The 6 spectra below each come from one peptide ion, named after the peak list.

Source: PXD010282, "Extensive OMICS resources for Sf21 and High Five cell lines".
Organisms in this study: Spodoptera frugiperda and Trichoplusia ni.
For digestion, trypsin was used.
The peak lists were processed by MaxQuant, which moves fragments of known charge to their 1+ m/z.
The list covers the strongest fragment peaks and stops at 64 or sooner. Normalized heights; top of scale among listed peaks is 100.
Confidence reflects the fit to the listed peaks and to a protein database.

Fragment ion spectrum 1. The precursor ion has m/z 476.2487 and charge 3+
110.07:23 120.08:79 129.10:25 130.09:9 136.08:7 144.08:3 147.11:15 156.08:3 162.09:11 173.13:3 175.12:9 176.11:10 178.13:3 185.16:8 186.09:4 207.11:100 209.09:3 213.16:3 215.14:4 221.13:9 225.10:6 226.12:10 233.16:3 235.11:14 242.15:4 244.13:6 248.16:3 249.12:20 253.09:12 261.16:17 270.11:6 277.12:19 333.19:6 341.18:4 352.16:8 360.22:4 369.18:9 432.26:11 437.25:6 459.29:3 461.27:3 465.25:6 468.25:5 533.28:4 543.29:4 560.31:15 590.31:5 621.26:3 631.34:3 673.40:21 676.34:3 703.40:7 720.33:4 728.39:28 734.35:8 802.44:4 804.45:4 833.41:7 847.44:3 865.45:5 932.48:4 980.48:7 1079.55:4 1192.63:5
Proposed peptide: SFLVDHPGDVVNK (prob. 99%)
Mods: none
Molecular formula: C64H99N17O20
Observed mass: 1425.724 Da
Order taken from the database: S1-F2, G8-D9
Fragment annotation:
147.11	y1
261.16	y2
360.22	y3
459.29	y4
631.34	y6
728.39	y7
865.45	y8
980.48	y9
1079.55	y10
1192.63	y11
235.11	b2
129.10	y1-H2O
130.09	y1-NH3
244.13	y2-NH3
847.44	y8-H2O
207.11	a2
185.16	internal-LV-CO
213.16	internal-LV
225.10	internal-DH-CO
253.09	internal-DH
270.11	internal-PGD
352.16	internal-VDH
369.18	internal-PGDV
465.25	internal-LVDH
468.25	internal-PGDVV
110.07	immonium H
120.08	immonium F

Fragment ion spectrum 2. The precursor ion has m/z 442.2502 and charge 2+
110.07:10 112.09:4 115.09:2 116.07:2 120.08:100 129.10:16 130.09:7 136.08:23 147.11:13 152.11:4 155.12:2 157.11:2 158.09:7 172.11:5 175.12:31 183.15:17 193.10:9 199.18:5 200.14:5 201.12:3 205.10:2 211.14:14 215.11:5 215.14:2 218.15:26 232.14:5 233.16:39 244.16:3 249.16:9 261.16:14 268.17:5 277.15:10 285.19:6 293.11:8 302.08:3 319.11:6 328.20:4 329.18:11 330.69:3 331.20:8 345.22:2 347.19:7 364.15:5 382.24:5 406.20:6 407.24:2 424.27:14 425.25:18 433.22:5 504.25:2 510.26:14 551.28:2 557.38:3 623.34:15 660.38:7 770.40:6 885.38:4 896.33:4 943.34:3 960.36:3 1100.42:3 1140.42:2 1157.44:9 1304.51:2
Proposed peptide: LFIYEAK (prob. 99%)
Mods: none
Molecular formula: C44H66N8O11
Observed mass: 882.486 Da
Order taken from the database: none
Fragment annotation:
147.11	y1
218.15	y2
347.19	y3
510.26	y4
623.34	y5
770.40	y6
261.16	b2
129.10	y1-H2O
130.09	y1-NH3
200.14	y2-H2O
201.12	y2-NH3
329.18	y3-H2O
233.16	a2
249.16	internal-IY-CO
277.15	internal-IY
293.11	internal-YE
364.15	internal-YEA
406.20	internal-IYE
120.08	immonium F
136.08	immonium Y

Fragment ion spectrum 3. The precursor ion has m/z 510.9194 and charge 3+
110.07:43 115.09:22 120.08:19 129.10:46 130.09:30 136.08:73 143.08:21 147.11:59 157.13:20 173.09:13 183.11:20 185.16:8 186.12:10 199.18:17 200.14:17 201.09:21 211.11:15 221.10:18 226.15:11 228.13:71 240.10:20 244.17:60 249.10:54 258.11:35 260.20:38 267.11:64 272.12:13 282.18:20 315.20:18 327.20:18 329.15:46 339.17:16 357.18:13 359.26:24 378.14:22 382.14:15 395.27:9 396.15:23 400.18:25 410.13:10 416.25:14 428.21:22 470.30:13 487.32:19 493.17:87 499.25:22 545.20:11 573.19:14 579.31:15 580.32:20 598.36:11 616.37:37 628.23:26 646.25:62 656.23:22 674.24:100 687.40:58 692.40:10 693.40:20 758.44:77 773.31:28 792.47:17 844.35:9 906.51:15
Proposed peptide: EHEDYVAAEQVLK (prob. 99%)
Mods: none
Molecular formula: C67H103N17O24
Protein match: Tubulin-specific chaperone A (LOC126910587, A0A9R0DC61)
Species: Spodoptera frugiperda
Observed mass: 1529.736 Da
Order taken from the database: E1-H2, D4-Y5
Fragment annotation:
147.11	y1
260.20	y2
359.26	y3
487.32	y4
244.17	y4(2+)
616.37	y5
687.40	y6
758.44	y7
267.11	b2
396.15	b3
674.24	b5
773.31	b6
844.35	b7
129.10	y1-H2O
130.09	y1-NH3
470.30	y4-NH3
598.36	y5-H2O
249.10	b2-H2O
378.14	b3-H2O
493.17	b4-H2O
656.23	b5-H2O
646.25	a5
115.09	internal-AA-CO
143.08	internal-AA
173.09	internal-AE-CO
200.14	internal-QV-CO
201.09	internal-AE
228.13	internal-QV
240.10	internal-EQ-H2O
258.11	internal-EQ
272.12	internal-AAE
329.15	internal-AEQ
339.17	internal-EQV-H2O
357.18	internal-EQV
382.14	internal-HED
400.18	internal-AAEQ
428.21	internal-AEQV
545.20	internal-HEDY
110.07	immonium H
136.08	immonium Y

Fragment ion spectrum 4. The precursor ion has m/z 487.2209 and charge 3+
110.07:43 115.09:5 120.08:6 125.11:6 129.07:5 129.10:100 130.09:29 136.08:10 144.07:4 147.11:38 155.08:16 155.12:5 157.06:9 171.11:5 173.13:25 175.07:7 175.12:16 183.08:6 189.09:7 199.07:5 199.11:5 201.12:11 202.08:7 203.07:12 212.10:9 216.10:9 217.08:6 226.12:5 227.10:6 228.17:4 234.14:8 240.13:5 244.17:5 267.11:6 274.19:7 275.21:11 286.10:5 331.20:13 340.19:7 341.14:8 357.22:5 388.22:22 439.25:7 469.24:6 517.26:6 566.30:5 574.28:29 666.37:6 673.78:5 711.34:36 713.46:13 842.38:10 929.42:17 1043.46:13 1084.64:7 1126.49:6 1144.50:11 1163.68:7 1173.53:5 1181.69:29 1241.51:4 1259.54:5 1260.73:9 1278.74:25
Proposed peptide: LSDTNSMHGEGPSK (prob. 99%)
Mods: none
Molecular formula: C58H94N18O24S
Protein match: SFRICE_030782 (LOC118275449, A0A2H1X1V2)
Species: Spodoptera frugiperda
Observed mass: 1458.641 Da
Order taken from the database: none
Fragment annotation:
147.11	y1
234.14	y2
331.20	y3
388.22	y4
517.26	y5
574.28	y6
711.34	y7
842.38	y8
929.42	y9
1043.46	y10
1144.50	y11
1259.54	y12
673.78	y13(2+)
201.12	b2
129.10	y1-H2O
130.09	y1-NH3
1126.49	y11-H2O
1241.51	y12-H2O
173.13	a2
155.08	internal-GP
175.07	internal-SD-CO
189.09	internal-DT-CO
199.07	internal-DT-H2O
202.08	internal-NS
203.07	internal-SD
216.10	internal-TN
217.08	internal-DT
341.14	internal-GEGP
110.07	immonium H

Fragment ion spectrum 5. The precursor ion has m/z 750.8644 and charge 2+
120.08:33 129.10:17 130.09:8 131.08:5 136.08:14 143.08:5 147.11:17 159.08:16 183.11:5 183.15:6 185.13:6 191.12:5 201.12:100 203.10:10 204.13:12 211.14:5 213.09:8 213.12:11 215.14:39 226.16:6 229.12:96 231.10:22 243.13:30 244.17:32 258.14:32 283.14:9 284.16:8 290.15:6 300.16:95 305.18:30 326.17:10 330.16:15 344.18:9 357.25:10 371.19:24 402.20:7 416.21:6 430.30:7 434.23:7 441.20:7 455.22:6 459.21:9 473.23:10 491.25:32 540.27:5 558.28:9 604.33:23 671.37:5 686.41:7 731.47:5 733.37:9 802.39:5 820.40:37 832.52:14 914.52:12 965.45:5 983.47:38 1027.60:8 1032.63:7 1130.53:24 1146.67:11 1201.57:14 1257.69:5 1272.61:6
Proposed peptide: DLAAFYSELGETGK (prob. 99%)
Mods: none
Molecular formula: C67H101N15O24
Observed mass: 1499.714 Da
Order taken from the database: D1-L2
Fragment annotation:
147.11	y1
204.13	y2
305.18	y3
434.23	y4
491.25	y5
604.33	y6
733.37	y7
820.40	y8
983.47	y9
1130.53	y10
1201.57	y11
1272.61	y12
229.12	b2
300.16	b3
371.19	b4
129.10	y1-H2O
130.09	y1-NH3
416.21	y4-H2O
473.23	y5-H2O
802.39	y8-H2O
965.45	y9-H2O
201.12	a2
131.08	internal-TG-CO
143.08	internal-AA
159.08	internal-TG
185.13	internal-LA
203.10	internal-ET-CO
213.09	internal-ET-H2O
215.14	internal-EL-CO
231.10	internal-ET
243.13	internal-EL
290.15	internal-AAF
330.16	internal-SEL
120.08	immonium F
136.08	immonium Y

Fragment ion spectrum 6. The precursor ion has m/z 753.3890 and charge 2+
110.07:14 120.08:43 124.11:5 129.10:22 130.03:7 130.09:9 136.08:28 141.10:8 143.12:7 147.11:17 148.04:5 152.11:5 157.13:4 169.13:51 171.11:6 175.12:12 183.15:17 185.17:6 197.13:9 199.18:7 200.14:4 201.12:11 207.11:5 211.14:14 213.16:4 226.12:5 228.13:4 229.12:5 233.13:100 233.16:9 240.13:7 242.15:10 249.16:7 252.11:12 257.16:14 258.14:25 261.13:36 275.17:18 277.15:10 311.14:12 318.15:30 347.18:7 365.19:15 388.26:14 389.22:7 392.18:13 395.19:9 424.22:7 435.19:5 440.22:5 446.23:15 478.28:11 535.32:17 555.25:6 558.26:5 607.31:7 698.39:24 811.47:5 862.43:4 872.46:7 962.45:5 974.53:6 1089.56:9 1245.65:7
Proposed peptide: M[+15.9949]IGVDYIYFIQK (prob. 99%)
Mods: oxidation on M1
Molecular formula: C72H108N14O19S
Observed mass: 1504.763 Da
Order taken from the database: M1-I2
Fragment annotation:
147.11	y1
275.17	y2
388.26	y3
535.32	y4
698.39	y5
811.47	y6
974.53	y7
1089.56	y8
1245.65	y10
261.13	b2
318.15	b3
129.10	y1-H2O
130.09	y1-NH3
257.16	y2-H2O
258.14	y2-NH3
197.13	b2-CH4SO
233.13	a2
143.12	internal-IG-CO
171.11	internal-IG
242.15	internal-IQ
249.16	internal-YI-CO
277.15	internal-YI
311.14	internal-YF
389.22	internal-FIQ
392.18	internal-DYI
424.22	internal-IYF
440.22	internal-YIY
555.25	internal-DYIY
120.08	immonium F
136.08	immonium Y